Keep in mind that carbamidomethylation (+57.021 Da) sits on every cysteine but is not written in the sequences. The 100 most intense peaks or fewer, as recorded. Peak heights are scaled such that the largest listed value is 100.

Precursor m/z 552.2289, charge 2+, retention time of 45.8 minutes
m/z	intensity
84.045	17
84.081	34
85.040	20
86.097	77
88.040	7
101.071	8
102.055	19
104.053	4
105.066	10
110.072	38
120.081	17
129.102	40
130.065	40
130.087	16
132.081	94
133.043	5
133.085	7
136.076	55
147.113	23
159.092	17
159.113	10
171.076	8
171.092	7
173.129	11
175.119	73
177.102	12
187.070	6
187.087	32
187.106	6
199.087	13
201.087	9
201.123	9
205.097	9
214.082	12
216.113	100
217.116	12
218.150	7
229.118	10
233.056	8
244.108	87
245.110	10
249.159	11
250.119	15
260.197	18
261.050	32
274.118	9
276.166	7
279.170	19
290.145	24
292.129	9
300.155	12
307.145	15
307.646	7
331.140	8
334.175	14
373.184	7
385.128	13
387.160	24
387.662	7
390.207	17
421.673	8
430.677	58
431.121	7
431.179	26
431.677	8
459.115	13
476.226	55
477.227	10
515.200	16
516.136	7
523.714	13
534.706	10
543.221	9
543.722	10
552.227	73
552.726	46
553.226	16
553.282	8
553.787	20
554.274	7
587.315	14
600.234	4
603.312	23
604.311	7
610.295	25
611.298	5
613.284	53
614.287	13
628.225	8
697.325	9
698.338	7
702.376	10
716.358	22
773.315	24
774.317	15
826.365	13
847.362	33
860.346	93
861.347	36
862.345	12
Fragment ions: [(175.12, "y1 +R"), (290.15, "y2 +D"), (476.23, "y3 +W"), (613.28, "y4 +H"), (307.15, "y4++"), (773.32, "y5 +C"), (387.16, "y5++"), (860.35, "y6 +S"), (430.68, "y6++"), (523.71, "y7++ +W"), (244.11, "b2 +GW"), (331.14, "b3 +S"), (628.23, "b5 +CH"), (421.67, "y6-H2O++"), (515.20, "y7-NH3++"), (216.11, "a2"), (600.23, "a5"), (543.22, "prec-H2O++"), (552.23, "prec++"), (274.12, "internal WS"), (385.13, "internal SCH"), (88.04, "immonium D"), (110.07, "immonium H"), (133.04, "immonium C(cam)"), (159.09, "immonium W"), (217.12, "a2 isotope"), (245.11, "b2 isotope"), (307.65, "y4++ isotope"), (387.66, "y5++ isotope"), (431.18, "y6++ isotope"), (431.68, "y6++ 2nd isotope"), (477.23, "y3 isotope"), (543.72, "prec-H2O++ isotope"), (552.73, "prec++ isotope"), (553.23, "prec++ 2nd isotope"), (614.29, "y4 isotope"), (774.32, "y5 isotope"), (861.35, "y6 isotope"), (862.35, "y6 2nd isotope")]
Top hit: GWSCHWDR (prob. 0.99)
Molecular formula: C48H62N16O13S
Theoretical neutral mass: 1102.4403 Da
Explained intensity: 50%
Backbone bonds with an ion: 7 of 7
From protein: Formin-binding protein 4 (FNBP4, Q8N3X1)
Taxon: Homo sapiens
Precursor neutral mass: 1102.443 Da
Order taken from the database: none

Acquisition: organism=Homo sapiens. Sample conditions: material: peripheral blood mononuclear cell nuclear extract; treatment: none (nuclear proteome); extract: nuclear extract, FASP digest; method: label-free, SAX fractionation; fraction: SAX pH 6. Peptides were generated by digestion with trypsin. Which fragmentation method? HCD.